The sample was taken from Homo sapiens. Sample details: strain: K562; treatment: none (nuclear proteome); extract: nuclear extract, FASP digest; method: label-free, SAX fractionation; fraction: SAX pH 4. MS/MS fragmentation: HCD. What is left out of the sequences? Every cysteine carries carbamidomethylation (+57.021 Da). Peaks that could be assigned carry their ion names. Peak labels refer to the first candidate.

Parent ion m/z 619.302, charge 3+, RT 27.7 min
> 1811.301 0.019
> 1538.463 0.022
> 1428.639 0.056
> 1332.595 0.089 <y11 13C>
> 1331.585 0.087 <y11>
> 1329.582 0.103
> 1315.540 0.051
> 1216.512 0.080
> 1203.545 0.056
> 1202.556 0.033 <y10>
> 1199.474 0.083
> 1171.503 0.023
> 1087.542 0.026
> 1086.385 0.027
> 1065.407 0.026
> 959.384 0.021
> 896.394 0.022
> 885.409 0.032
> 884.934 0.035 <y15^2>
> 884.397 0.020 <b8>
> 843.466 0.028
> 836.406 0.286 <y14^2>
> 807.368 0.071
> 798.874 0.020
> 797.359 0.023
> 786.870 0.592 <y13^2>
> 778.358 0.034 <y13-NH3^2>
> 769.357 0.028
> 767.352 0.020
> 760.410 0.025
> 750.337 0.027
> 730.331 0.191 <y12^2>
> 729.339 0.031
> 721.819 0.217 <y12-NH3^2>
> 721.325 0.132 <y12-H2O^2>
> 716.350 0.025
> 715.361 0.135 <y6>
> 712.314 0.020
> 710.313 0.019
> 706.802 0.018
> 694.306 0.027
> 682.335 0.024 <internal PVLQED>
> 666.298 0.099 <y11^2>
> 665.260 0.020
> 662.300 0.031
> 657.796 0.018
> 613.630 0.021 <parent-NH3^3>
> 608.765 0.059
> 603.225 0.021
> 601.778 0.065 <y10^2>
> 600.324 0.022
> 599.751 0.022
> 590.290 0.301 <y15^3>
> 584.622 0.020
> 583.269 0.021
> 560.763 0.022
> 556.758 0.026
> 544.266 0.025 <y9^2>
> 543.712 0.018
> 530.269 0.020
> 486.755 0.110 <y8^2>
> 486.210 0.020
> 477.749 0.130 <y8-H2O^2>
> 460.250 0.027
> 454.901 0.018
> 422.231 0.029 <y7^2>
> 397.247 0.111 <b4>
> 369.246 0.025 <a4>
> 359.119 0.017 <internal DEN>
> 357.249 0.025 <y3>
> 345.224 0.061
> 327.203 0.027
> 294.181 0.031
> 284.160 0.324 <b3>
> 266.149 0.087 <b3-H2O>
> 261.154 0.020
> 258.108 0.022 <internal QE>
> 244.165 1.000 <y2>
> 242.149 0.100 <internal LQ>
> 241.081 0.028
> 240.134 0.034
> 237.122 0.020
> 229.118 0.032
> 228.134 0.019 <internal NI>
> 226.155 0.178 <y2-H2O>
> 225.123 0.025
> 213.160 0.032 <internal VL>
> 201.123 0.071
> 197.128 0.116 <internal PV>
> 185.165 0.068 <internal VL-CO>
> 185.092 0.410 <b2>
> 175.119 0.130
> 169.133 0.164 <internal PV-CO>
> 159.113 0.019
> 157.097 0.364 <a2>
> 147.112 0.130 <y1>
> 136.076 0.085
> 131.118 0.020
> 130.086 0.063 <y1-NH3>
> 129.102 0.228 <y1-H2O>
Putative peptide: SPVLQEDDEKDENIPK (prob. 0.99)
Theoretical neutral mass: 1854.8847 Da | Matched intensity: 75% | Cleavages seen: 13 of 15 | Neutral mass: 1854.884 Da | Residues whose order the peaks leave open: D11-N13